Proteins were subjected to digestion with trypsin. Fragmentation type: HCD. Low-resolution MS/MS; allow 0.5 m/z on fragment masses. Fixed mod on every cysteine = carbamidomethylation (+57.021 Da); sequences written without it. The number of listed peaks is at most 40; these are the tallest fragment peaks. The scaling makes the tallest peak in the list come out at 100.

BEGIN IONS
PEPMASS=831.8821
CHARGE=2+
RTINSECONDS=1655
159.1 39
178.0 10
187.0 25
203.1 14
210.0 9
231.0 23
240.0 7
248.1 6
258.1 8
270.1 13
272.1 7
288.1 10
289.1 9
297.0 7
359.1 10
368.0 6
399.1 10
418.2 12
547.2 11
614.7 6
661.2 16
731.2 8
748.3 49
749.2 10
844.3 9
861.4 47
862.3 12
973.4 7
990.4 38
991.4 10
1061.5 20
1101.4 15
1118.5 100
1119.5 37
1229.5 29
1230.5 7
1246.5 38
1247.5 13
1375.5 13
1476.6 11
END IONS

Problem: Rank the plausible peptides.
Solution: SVTEQGAELSNEERN (confidence 99%)

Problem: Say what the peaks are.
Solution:
1118.5,y10
748.3,y6
861.4,y7
159.1,a2
990.4,y8
1246.5,y11
1119.5,y10 M+1
1229.5,y11-NH3
187.0,b2
1061.5,y9
661.2,y5
1101.4,y10-NH3
1375.5,y12
1247.5,y11 M+1
270.1,b3-H2O
418.2,y3
862.3,y7 M+1
1476.6,y13
547.2,y4
749.2,y6 M+1
288.1,b3
991.4,y8 M+1
399.1,b4-H2O
289.1,y2
844.3,y7-NH3
731.2,y6-NH3
1230.5,y11-NH3 M+1
272.1,y2-NH3
973.4,y8-NH3
614.7,y11-H2O(2+)

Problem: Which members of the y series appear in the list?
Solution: y2, y3, y4, y5, y6, y7, y8, y9, y10, y11, y12 and y13.